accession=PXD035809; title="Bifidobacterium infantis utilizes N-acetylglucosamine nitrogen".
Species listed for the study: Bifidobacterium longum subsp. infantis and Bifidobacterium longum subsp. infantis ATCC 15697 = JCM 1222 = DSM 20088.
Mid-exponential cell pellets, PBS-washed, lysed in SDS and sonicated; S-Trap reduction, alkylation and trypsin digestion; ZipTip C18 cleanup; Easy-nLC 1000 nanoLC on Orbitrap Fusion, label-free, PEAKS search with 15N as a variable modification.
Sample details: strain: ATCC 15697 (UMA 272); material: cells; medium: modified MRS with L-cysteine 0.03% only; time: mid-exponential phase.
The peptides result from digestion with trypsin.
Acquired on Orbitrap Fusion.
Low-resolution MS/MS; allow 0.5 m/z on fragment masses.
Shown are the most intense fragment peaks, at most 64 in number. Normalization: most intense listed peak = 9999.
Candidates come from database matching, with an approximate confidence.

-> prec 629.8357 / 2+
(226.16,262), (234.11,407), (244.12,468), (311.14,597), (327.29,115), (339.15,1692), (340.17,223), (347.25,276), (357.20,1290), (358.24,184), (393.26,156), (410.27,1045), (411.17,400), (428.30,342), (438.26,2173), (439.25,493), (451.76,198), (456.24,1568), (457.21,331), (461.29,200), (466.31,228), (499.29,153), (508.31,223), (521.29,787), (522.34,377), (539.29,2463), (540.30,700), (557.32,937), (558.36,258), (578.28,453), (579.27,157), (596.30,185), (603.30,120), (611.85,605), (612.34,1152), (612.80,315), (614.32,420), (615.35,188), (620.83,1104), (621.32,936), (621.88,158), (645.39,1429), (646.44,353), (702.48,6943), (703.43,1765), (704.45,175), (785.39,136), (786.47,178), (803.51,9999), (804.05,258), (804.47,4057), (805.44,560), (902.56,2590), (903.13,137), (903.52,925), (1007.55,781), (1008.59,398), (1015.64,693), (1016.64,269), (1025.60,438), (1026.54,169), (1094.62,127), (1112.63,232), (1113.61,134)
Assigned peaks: 234.11 -> y2 | 347.25 -> y3 | 461.29 -> y4 | 645.39 -> y6 | 702.48 -> y7 | 803.51 -> y8 | 902.56 -> y9 | 1015.64 -> y10 | 508.31 -> y10++ | 244.12 -> b2 | 357.20 -> b3 | 456.24 -> b4 | 557.32 -> b5 | 614.32 -> b6 | 1025.60 -> b10 | 226.16 -> b2-H2O | 339.15 -> b3-H2O | 438.26 -> b4-H2O | 539.29 -> b5-H2O | 596.30 -> b6-H2O | 1007.55 -> b10-H2O | 1094.62 -> b11-H2O | 428.30 -> a4 | 620.83 -> precursor-H2O++ | 358.24 -> b3 iso1 | 457.21 -> b4 iso1 | 558.36 -> b5 iso1 | 615.35 -> b6 iso1 | 646.44 -> y6 iso1 | 703.43 -> y7 iso1 | 1016.64 -> y10 iso1 | 1026.54 -> b10 iso1
Shortlist:
1) ENLVTGPSNISK [0.99]
Chemical formula: C53H91N15O20 | Calculated mass: 1257.6565 Da | Mass error: +0.3 ppm | Intensity explained: 71% | Bonds covered: 8 of 11 | From protein: Inosine-5'-monophosphate dehydrogenase (guaB, Q8G3N6) | Position in protein: 204-215 | Organism: Bifidobacterium longum